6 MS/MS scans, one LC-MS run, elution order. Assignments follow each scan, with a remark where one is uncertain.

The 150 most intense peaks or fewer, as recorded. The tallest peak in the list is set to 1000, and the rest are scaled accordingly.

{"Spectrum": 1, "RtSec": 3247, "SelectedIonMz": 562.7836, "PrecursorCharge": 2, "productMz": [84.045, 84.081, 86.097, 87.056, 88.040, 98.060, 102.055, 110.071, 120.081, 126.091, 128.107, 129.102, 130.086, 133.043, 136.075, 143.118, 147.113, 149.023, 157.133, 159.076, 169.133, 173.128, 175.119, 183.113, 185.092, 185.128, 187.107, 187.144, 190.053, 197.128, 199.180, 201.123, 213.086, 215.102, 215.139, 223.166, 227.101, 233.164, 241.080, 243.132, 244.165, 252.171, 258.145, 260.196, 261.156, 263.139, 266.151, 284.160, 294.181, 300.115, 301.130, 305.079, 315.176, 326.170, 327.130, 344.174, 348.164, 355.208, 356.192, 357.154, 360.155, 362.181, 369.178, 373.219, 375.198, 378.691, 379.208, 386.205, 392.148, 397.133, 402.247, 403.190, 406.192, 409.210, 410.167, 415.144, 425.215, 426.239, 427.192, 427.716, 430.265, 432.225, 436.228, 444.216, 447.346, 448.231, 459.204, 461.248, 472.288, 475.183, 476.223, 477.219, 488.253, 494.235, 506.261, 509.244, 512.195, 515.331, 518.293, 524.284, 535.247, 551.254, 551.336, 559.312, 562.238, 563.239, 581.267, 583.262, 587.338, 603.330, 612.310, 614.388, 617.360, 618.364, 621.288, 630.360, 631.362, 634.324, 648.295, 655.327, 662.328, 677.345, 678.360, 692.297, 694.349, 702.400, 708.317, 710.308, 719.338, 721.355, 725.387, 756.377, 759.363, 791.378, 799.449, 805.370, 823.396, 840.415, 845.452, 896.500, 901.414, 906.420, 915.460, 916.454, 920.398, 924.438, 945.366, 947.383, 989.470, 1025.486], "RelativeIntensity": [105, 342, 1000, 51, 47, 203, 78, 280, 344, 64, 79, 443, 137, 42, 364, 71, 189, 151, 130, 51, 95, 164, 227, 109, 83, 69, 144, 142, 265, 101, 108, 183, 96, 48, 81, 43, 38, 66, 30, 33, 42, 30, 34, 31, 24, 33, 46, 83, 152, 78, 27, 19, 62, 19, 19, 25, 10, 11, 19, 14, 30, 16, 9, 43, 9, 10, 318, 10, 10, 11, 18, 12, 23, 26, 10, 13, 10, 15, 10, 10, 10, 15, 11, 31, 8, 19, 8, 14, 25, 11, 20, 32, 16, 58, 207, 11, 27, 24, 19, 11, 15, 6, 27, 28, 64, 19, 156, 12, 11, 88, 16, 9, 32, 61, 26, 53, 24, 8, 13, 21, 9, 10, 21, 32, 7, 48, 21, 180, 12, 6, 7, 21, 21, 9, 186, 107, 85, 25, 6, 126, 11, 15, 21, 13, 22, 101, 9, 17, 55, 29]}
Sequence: not identified

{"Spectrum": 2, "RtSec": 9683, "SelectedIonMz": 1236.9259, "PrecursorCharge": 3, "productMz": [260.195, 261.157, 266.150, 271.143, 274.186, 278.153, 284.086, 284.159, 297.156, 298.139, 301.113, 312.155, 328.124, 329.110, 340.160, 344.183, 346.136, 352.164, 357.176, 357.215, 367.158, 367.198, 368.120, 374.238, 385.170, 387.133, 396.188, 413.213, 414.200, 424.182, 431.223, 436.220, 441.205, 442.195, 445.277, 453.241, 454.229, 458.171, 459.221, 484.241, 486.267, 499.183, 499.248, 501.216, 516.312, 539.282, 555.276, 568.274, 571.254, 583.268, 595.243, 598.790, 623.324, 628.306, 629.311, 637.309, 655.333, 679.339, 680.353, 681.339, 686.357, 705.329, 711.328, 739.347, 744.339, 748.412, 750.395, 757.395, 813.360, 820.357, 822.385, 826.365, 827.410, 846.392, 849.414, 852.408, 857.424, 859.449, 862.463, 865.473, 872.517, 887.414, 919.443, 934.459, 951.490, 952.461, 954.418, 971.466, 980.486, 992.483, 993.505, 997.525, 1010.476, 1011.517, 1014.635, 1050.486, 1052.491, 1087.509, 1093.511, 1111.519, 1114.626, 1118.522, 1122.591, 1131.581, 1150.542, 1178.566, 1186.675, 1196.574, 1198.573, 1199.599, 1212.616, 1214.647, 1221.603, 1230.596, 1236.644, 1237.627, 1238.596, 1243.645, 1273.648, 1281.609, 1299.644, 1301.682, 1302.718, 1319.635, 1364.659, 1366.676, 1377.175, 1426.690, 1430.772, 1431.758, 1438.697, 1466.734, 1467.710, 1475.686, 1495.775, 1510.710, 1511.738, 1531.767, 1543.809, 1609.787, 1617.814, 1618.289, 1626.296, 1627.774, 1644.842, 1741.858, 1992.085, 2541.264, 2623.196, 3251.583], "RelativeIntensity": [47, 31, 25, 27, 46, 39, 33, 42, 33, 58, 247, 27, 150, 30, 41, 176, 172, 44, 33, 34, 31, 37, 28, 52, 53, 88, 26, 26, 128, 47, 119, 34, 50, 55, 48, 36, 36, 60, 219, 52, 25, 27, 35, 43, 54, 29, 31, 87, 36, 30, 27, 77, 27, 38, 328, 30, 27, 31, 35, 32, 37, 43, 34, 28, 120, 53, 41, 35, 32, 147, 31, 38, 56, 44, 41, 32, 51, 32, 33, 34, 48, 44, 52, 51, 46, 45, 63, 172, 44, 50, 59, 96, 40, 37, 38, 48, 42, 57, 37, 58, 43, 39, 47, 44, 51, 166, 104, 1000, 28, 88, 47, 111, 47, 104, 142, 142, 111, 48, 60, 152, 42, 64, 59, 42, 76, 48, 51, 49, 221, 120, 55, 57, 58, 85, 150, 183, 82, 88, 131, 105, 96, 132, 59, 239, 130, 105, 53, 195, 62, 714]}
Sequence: no reliable match
A peptide near this m/z would explain some peaks: SGSNLPSVTNPDGLREDTIFVSNLPQNIDHDVMK, 3+, precursor 1237.27. Ions: y2 278.153, b4 346.136, b5 459.221, y5 629.311, y6 744.339, y7 857.424, y8 971.466, y10 1196.574, y22 2541.264, y29 3251.583

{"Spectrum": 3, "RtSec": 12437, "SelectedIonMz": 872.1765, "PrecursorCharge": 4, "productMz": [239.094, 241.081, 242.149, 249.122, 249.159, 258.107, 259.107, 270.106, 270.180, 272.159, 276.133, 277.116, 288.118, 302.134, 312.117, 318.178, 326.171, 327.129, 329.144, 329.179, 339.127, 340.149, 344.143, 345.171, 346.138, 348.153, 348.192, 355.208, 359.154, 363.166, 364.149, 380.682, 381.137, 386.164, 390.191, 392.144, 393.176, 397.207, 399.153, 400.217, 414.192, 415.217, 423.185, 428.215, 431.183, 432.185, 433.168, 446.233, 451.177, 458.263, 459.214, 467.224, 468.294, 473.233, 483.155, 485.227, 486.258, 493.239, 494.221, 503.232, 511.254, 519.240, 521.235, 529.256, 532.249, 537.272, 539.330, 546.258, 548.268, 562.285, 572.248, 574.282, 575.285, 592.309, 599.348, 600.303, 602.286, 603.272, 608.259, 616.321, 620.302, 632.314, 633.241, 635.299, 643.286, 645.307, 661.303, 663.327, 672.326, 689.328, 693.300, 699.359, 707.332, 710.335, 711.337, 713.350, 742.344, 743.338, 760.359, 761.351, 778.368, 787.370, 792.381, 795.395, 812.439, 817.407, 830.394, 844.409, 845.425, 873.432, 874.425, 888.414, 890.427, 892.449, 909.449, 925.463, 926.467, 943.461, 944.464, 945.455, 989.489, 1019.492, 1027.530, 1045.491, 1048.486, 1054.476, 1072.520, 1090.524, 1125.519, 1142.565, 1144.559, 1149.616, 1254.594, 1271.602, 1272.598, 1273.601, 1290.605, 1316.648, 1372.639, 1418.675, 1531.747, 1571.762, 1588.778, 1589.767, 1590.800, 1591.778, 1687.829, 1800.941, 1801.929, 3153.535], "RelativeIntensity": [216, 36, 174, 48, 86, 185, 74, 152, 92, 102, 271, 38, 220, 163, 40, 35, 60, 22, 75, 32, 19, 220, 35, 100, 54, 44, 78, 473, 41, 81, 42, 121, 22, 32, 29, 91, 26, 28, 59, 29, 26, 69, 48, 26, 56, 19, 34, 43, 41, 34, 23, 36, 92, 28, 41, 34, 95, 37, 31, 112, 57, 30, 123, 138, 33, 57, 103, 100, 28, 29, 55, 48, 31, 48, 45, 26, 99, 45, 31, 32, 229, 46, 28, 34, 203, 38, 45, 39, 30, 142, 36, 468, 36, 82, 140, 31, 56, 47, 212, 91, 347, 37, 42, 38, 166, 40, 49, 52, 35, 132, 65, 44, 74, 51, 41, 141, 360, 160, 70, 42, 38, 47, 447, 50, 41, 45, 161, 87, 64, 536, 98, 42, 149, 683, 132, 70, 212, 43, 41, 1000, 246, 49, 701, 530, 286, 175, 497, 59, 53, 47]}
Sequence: no reliable match

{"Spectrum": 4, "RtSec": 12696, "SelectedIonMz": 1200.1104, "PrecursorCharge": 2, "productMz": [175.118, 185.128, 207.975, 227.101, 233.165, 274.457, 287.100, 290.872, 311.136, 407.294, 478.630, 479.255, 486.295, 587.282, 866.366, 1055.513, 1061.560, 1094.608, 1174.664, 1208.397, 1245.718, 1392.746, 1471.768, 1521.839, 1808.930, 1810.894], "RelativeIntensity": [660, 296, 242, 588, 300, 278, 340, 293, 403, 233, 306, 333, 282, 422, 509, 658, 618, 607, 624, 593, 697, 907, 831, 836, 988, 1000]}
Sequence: no reliable match

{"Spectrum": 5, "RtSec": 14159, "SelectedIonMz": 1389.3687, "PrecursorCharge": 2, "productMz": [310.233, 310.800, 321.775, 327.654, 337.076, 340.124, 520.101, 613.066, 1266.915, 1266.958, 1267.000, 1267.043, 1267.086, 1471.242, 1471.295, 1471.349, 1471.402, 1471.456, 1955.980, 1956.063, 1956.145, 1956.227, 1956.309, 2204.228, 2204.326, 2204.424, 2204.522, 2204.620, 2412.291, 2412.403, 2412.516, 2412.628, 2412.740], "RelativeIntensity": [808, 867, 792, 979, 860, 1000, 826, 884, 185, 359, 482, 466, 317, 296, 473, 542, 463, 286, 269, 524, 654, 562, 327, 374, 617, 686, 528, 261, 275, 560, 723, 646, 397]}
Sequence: no confident match

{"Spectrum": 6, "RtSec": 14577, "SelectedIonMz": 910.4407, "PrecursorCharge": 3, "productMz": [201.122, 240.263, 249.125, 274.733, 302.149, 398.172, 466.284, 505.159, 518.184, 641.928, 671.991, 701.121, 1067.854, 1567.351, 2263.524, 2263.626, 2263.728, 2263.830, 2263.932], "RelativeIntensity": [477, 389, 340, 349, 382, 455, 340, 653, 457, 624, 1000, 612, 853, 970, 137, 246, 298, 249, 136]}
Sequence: SLC[+57.0215]LPTSTQFQNNHQSKYEYRK
Assignment confidence: 0.40
Identified fragments:
| m/z | ion |
|---|---|
| 201.122 | b2 |
| 466.284 | y3 |

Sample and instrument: The sample derives from Schistosoma mansoni. Sample conditions: material: male head; time: adult, 45 days after mouse infection; sex: male. Protease for the digest: trypsin.